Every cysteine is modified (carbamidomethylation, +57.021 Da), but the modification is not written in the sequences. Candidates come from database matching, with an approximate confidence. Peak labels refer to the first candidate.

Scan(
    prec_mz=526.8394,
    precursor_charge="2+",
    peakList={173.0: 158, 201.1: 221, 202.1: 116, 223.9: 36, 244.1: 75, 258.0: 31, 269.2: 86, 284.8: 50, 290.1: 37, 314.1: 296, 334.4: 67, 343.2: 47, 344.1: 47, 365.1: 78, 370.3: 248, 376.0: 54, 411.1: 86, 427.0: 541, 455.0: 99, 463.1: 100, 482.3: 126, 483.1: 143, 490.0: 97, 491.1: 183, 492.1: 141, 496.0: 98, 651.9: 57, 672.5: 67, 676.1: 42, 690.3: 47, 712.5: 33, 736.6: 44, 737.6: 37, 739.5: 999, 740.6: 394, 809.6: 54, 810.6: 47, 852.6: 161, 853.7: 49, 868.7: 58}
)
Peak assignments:
ion	m/z
y(2) +PK	244.1
y(3) +V	343.2
y(7)	739.5
y(7)^2+	370.3
y(8) +L	852.6
y(8)^2+	427.0
b(2) +SL	201.1
b(3) +L	314.1
b(8)	809.6
a(2)	173.0
y(7) isotope	740.6
y(8) isotope	853.7
First choice: SLLPLSVVPK
Assignment confidence: confident
Modified residues: none
Elemental formula: C50H89N11O13
Theoretical neutral mass: 1051.6641 Da
Matched intensity: 61%
Bonds covered: 4 of 9
Stretches of unproven order: S1-L2, P4-V7, P9-K10

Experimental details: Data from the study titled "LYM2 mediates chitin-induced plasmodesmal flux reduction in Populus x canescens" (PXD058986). The sample was sourced from Populus tremula x Populus alba. Conditions of this sample: strain: INRA 717-1B4; material: leaf; extract: chitin bead affinity pull-down, SDS-PAGE gel slice in-gel tryptic digest. Digestion was done with trypsin. The instrument was LTQ Orbitrap Velos. MS2 resolution: low (0.5 m/z tolerance).